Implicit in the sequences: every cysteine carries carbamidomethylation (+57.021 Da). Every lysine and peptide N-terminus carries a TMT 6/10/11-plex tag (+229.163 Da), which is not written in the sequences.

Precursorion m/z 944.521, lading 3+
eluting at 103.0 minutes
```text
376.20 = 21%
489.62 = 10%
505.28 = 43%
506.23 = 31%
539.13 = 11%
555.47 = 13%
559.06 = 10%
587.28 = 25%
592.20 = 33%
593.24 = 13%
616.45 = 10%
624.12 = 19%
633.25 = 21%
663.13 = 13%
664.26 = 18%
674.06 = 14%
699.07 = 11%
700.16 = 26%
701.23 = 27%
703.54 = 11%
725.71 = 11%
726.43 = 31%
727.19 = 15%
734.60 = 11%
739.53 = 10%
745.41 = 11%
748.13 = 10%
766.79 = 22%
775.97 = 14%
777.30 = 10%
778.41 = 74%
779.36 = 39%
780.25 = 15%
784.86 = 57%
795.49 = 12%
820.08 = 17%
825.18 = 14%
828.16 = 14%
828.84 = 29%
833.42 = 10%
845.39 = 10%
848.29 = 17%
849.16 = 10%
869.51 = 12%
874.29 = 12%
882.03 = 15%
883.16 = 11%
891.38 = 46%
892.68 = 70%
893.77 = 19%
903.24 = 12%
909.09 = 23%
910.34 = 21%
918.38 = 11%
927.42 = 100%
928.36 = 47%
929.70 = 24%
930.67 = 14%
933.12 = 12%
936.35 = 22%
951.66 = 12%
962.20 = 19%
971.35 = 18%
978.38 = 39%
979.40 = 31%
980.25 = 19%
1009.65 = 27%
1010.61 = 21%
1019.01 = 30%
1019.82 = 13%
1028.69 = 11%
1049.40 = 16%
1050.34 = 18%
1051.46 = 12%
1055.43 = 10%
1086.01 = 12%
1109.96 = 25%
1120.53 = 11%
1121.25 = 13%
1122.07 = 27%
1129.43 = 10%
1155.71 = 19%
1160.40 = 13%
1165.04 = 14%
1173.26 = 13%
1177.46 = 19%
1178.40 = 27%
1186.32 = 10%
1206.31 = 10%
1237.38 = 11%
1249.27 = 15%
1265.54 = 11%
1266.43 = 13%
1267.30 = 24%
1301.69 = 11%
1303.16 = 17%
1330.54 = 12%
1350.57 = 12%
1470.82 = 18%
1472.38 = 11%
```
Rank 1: MIILPLVVCSLVSGAASLDASCLGR
Probability correct: 0.99
Lower-ranked matches: nothing close
Formula: C120[13C]4H216N31[15N]O36S3
Monoisotopic mass: 2830.5322 Da
Share of listed intensity explained: 32%
Bonds covered: 11 of 24
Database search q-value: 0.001
Species: Homo sapiens
Peak identities:
| m/z | ion |
|---|---|
| 505.28 | y4+ |
| 592.20 | y5+ |
| 663.13 | y6+ |
| 778.41 | y7+ |
| 891.38 | y8+ |
| 978.38 | y9+ |
| 1049.40 | y10+ |
| 1177.46 | y12+ |
| 633.25 | y13++ |
| 587.28 | b3+ |
| 1009.65 | b7+ |
| 784.86 | b12++ |
| 828.16 | b13++ |
| 927.42 | b16++ |
| 1120.53 | y11+ or b20++ |
| 593.24 | y5+ M+1 |
| 779.36 | y7+ M+1 |
| 979.40 | y9+ M+1 |
| 1010.61 | b7+ M+1 |

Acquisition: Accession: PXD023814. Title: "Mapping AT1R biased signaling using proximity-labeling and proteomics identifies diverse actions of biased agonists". Species: Homo sapiens. Sample conditions: material: cells (streptavidin-enriched proximity-labeled proteins); genotype: doxycycline-inducible AT1R-APEX overexpression; extract: biotin-streptavidin enrichment; method: TMT multiplexed labeling, Orbitrap. Proteolysis: trypsin. Note that fragmentation was by CID. Fragment tolerance: 0.5 m/z.